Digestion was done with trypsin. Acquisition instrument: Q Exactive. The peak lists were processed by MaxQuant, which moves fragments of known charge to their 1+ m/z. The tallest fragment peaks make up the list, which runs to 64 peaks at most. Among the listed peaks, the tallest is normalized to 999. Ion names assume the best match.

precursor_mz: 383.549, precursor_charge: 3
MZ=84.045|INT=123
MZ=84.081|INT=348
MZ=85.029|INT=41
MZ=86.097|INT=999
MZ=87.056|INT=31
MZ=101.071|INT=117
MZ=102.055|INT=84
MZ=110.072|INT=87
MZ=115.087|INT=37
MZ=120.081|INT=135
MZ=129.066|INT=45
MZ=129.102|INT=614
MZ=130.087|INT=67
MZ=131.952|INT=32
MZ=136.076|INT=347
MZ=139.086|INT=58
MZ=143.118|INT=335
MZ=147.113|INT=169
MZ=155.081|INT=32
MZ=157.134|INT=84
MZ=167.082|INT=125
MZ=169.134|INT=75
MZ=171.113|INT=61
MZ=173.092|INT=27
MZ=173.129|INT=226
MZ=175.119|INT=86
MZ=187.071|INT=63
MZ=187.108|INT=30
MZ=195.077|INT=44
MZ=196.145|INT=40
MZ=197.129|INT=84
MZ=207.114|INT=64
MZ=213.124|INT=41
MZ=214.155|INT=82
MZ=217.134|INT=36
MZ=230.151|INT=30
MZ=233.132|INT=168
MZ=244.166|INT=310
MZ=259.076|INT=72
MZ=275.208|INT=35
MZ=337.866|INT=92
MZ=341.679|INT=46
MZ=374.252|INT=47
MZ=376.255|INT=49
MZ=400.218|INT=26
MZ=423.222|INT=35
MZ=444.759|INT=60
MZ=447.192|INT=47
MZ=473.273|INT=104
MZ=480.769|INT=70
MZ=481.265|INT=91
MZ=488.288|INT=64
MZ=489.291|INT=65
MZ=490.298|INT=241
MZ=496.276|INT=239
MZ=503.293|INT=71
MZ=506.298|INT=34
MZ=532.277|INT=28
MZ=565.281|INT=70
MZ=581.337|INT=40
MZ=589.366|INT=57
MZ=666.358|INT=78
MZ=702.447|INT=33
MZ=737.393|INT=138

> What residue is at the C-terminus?
Lysine (K).

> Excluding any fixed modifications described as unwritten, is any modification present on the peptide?
Yes, the peptide has oxidation on M1.

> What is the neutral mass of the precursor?
Applying (m/z − 1.00728) × 3 yields 1147.625 Da.

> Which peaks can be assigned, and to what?
* 147.113 = y(1)
* 275.208 = y(2)
* 376.255 = y(3)
* 490.298 = y(4)
* 589.366 = y(5)
* 702.447 = y(6)
* 444.759 = y(8)++
* 447.192 = b(4)
* 129.102 = y(1)-H2O
* 130.087 = y(1)-NH3
* 473.273 = y(4)-NH3
* 197.129 = b(2)-CH4SO
* 496.276 = b(5)-CH4SO
* 233.132 = a(2)
* 84.045 = immonium E-H2O
* 84.081 = immonium K-NH3
* 86.097 = immonium L/I
* 87.056 = immonium N
* 102.055 = immonium E

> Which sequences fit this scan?
M(ox)IGELVNTKK
Match probability: 0.99

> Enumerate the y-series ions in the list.
y1, y2, y3, y4, y5, y6 and y8.

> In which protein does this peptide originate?
CobW C-terminal domain-containing protein (At1g80480, A0A654ESB2), residues 164 to 173 (not unique: other genes encoding it, 2).

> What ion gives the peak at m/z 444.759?
m/z 444.759 is labelled y(8)++, which refers to the last 8 residues (GELVNTKK), charge 2+.